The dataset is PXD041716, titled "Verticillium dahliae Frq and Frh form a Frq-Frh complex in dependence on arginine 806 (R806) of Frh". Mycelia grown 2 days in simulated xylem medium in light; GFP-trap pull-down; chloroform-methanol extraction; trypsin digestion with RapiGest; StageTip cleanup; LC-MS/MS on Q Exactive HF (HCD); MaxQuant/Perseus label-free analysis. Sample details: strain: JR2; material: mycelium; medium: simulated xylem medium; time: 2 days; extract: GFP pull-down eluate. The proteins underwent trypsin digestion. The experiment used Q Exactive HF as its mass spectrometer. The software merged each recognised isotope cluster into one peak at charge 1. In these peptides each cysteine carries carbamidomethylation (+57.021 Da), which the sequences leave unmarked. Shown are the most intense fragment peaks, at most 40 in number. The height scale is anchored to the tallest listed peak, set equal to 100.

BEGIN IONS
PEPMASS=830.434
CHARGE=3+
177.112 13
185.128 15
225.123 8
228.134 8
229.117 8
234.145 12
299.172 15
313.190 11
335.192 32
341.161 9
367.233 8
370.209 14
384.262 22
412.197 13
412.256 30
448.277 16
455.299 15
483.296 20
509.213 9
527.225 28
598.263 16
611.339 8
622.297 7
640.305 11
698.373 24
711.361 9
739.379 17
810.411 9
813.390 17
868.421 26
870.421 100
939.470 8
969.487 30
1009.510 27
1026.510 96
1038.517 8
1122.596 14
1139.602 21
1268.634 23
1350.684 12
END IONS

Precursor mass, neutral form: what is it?
The neutral mass is 2488.280 Da, from (m/z − 1.00728) × 3.

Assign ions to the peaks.
y2 +SK at 234.15, y3 +T at 335.19, y4 +L at 448.28, y5 +Y at 611.34, y6 +S at 698.37, y8 +GD at 870.42, y9 +V at 969.49, y10 +G at 1026.51, y11 +L at 1139.60, y12 +E at 1268.63, b2 +AL at 185.13, b4 +AG at 313.19, b5 +V at 412.26, b6 +A at 483.30, b11 at 1009.51, b12 +L at 1122.60, a5 at 384.26, a6 at 455.30, internal-AGV at 228.13, internal-DL at 229.12, internal-AGVA at 299.17, internal-PGW at 341.16, internal-APGW at 412.20, internal-PGWAD at 527.23, internal-PGWADL at 640.31

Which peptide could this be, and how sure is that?
ALAGVAPGWADLVELGVGDSYLTSK
Match confidence: almost certain, 99%

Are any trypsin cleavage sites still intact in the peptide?
None were missed.